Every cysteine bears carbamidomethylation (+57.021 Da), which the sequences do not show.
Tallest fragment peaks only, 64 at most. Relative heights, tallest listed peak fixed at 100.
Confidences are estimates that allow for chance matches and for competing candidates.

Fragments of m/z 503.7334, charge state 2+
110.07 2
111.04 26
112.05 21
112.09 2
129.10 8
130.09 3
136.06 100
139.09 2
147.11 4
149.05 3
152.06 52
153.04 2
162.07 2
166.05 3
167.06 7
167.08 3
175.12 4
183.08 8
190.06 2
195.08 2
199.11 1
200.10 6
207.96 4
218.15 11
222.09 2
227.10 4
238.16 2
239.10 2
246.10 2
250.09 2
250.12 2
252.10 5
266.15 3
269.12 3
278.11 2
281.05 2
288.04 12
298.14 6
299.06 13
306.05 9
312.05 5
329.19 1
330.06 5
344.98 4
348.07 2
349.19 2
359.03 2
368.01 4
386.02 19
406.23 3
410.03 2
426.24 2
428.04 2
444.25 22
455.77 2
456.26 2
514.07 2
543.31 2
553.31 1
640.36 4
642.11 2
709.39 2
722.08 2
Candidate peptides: {"AQS[Phospho]PVPEAK": 0.99}
Mods: phosphorylation on S3
Calculated mass: 1005.4532 Da
Explained intensity: 18%
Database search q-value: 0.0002
Source protein: S-adenosyl-L-methionine-dependent methyltransferase (NCU05832, V5IMW3)
Position in protein: 9-17
Taxon: Neurospora crassa
Neutral mass: 1005.452 Da
Residues the ladder does not order: A1-Q2, P6-E7
Fragment matches:
110.07 2 unknown
111.04 26 unknown
112.05 21 unknown
112.09 2 unknown
129.10 8 y1-H2O
130.09 3 y1-NH3
136.06 100 unknown
139.09 2 unknown
147.11 4 y1
149.05 3 unknown
152.06 52 unknown
153.04 2 unknown
162.07 2 unknown
166.05 3 unknown
167.06 7 unknown
167.08 3 unknown
175.12 4 unknown
183.08 8 b2-NH3
190.06 2 unknown
195.08 2 unknown
199.11 1 unknown
200.10 6 b2
207.96 4 unknown
218.15 11 y2
222.09 2 unknown
227.10 4 unknown
238.16 2 unknown
239.10 2 unknown
246.10 2 unknown
250.09 2 unknown
250.12 2 unknown
252.10 5 unknown
266.15 3 unknown
269.12 3 b3-H3PO4
278.11 2 unknown
281.05 2 unknown
288.04 12 unknown
298.14 6 unknown
299.06 13 unknown
306.05 9 unknown
312.05 5 unknown
329.19 1 y3-H2O
330.06 5 unknown
344.98 4 unknown
348.07 2 unknown
349.19 2 unknown
359.03 2 unknown
368.01 4 unknown
386.02 19 unknown
406.23 3 unknown
410.03 2 unknown
426.24 2 y4-H2O
428.04 2 unknown
444.25 22 y4
455.77 2 unknown
456.26 2 unknown
514.07 2 unknown
543.31 2 y5
553.31 1 unknown
640.36 4 y6
642.11 2 unknown
709.39 2 y7-H3PO4
722.08 2 unknown

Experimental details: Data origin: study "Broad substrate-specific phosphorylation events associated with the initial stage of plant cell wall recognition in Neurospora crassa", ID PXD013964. The origin of the sample is Neurospora crassa. For digestion, trypsin was used. Data acquired on Q Exactive.